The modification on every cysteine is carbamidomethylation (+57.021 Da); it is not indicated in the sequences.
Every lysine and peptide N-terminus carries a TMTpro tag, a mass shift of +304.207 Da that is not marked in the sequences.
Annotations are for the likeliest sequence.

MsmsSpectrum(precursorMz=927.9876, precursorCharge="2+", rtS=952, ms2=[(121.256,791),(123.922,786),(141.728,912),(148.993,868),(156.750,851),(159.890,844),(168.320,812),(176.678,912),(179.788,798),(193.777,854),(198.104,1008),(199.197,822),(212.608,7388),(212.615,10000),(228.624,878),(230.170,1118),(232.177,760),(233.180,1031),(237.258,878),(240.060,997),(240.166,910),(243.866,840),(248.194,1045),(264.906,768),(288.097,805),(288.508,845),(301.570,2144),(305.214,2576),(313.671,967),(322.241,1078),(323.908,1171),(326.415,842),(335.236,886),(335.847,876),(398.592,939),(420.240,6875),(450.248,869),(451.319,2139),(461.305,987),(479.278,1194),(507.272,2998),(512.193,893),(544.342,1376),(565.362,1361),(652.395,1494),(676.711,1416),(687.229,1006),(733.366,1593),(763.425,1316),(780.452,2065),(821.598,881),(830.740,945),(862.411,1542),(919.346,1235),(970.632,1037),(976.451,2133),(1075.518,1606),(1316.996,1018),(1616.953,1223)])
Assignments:
  451.319 y1
  565.362 y2
  652.395 y3
  780.452 y4
  420.240 b1
  507.272 b2
  733.366 b4
  862.411 b5
  976.451 b6
  1075.518 b7
  763.425 y4-NH3
  479.278 a2
  305.214 whole tag
Shortlist:
* DSPEENVQSNK, 0.99
PTMs: only the fixed ones; Formula: C65[13C]14H129N17[15N]4O29; Precursor error: -0.5 ppm; Share of listed intensity explained: 32%; Cleavages seen: 9 of 10; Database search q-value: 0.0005; Residues the ladder does not order: P3-E4

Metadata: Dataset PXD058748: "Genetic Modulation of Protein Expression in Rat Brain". The biological material was derived from Rattus norvegicus. Sample conditions: material: whole brain. Protease for the digest: trypsin. Precursors were fragmented using HCD; instrument: Orbitrap Fusion.